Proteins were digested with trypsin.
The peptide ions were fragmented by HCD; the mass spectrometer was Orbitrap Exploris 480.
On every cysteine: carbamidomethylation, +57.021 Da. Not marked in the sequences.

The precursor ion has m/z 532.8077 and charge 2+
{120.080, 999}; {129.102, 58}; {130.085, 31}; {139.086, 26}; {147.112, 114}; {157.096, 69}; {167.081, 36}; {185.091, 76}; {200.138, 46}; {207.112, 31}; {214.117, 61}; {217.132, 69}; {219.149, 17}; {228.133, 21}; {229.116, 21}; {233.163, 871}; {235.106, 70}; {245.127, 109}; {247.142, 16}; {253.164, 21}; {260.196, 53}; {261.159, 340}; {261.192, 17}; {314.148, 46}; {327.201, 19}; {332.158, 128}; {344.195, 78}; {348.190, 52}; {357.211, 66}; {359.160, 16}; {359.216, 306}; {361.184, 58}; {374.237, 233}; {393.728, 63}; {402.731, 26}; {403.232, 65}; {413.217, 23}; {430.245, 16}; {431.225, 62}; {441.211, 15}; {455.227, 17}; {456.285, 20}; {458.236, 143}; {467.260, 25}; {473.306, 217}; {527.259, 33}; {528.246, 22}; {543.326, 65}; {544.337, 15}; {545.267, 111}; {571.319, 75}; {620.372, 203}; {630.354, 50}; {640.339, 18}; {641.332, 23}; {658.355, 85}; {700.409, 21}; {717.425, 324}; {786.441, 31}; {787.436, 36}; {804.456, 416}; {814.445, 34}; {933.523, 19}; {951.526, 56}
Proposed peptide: LFSPFVNIK
Reliability: very high, 99%
Formula: C53H81N11O12
Calculated monoisotopic mass: 1063.6066 Da
Precursor mass error: -5.4 ppm
Intensity explained: 89%
Bond coverage: 8 of 8
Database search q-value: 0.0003
Measured neutral mass: 1063.601 Da
Annotation:
120.080: immonium F
129.102: y1-H2O
130.085: y1-NH3
147.112: y1
157.096: internal SP-CO
167.081: internal SP-H2O
185.091: internal SP
200.138: internal NI-CO
207.112: internal FS-CO
214.117: internal VN
217.132: internal PF-CO
219.149: internal FV-CO
228.133: internal NI
233.163: a2
235.106: internal FS
245.127: internal PF
247.142: internal FV
260.196: y2
261.159: b2
314.148: internal FSP-H2O
327.201: internal VNI
332.158: internal FSP
344.195: internal PFV
348.190: b3
357.211: y3-NH3
359.216: y6 2+
361.184: internal FVN
374.237: y3
393.728: y7-H2O 2+
402.731: y7 2+
431.225: internal SPFV
458.236: internal PFVN
467.260: y8-H2O 2+
473.306: y4
571.319: internal PFVNI
620.372: y5
717.425: y6
786.441: y7-H2O
787.436: y7-NH3
804.456: y7
933.523: y8-H2O
951.526: y8